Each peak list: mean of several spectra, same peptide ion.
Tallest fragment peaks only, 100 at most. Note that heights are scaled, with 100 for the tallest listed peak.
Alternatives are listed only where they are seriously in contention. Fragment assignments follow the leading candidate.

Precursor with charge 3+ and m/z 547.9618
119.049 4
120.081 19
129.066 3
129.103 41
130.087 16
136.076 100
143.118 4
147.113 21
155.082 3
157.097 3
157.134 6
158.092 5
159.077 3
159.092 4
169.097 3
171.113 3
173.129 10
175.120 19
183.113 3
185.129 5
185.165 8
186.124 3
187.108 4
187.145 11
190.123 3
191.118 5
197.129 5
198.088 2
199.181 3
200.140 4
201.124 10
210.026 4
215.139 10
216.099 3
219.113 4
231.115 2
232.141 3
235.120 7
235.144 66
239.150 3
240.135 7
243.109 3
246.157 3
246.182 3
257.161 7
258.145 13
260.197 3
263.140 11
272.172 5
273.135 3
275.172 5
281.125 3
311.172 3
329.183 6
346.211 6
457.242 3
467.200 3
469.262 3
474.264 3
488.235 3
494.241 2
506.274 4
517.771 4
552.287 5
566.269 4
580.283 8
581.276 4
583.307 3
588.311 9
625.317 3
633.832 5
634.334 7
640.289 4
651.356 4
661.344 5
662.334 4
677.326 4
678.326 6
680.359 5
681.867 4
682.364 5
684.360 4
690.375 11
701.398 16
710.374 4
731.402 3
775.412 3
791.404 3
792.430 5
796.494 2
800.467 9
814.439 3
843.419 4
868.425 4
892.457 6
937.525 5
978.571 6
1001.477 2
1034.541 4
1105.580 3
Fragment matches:
imm Y: 136.076
a2: 235.144
y1-H2O: 129.103
y1: 147.113
y6: 701.398
y1-NH3: 130.087
y2-NH3: 258.145
b2: 263.140
internal-LT-CO: 187.145
y12++: 690.375
internal-LT: 215.139
y7: 800.467
y5: 588.311
y11++ isotope: 634.334
y2-H2O: 257.161
y3-NH3: 329.183
y3: 346.211
y8: 937.525
y11++: 633.832
y12-NH3++ isotope: 682.364
internal-LT-H2O: 197.129
y2: 275.172
y9-NH3: 1034.541
y12-NH3++: 681.867
b12++: 684.360
y9-NH3++: 517.771
y4: 474.264
y10++: 583.307
y11-NH3++: 625.317
y8++: 469.262
y4-NH3: 457.242
y13-NH3++: 731.402
internal-NQ: 243.109
internal-TNNH: 467.200
internal-TN: 216.099
internal-TN-H2O: 198.088
Assignment: YVLTNNHVINQAQK (high, 99%)
Calculated mass: 1640.8635 Da
Matched intensity: 59%
Cleavages seen: 11 of 13
Taxon: Escherichia coli
Order taken from the database: Y1-V2

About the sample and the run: This sample is of Escherichia coli origin. Tandem mass spectra were obtained by HCD.